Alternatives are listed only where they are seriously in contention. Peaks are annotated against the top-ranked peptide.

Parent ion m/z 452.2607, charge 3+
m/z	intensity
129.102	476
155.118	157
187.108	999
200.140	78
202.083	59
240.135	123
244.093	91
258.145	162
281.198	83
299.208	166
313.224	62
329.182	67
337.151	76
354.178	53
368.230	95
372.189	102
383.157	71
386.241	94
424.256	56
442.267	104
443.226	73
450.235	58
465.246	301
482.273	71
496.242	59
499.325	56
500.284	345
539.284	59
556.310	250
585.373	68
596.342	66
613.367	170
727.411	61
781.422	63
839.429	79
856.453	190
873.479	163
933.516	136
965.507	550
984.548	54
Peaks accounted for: 187.108 y2 | 258.145 y3 | 499.325 y5 | 200.140 b2 | 299.208 b3 | 386.241 b4 | 500.284 b5 | 613.367 b6 | 727.411 b7 | 856.453 b8 | 984.548 b9 | 240.135 y3-H2O | 281.198 b3-H2O | 368.230 b4-H2O | 482.273 b5-H2O | 596.342 b6-NH3 | 839.429 b8-NH3 | 585.373 a6 | 202.083 SN internal | 244.093 NE internal | 313.224 KIA internal | 354.178 NEK-H2O internal | 372.189 NEK internal | 442.267 EKIA internal
Candidates, best first: {"KAVSNINEKIAPA": "99%"}
Theoretical neutral mass: 1353.7616 Da
Precursor mass error: -1.0 ppm
Explained intensity: 57%
Backbone bonds with an ion: 10 of 12
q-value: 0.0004
Neutral mass: 1353.760 Da
Termini: one end was not made by the enzyme
Order not shown by the fragments: K1-A2, P12-A13

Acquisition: The sample is from Caenorhabditis elegans. Sample details: strain: syp-4::ha(ie29); gfp::cosa-1(meIs8); genotype: HA-tagged SYP-4, GFP-tagged COSA-1; material: meiotic nuclei from germline; time: young adult (48 hours after L1); medium: peptone-enriched nematode growth medium with E. coli OP50; treatment: bait: anti-HA antibody (SYP-4::HA); extract: anti-HA immunoprecipitation, in-gel digestion. Protease: chymotrypsin.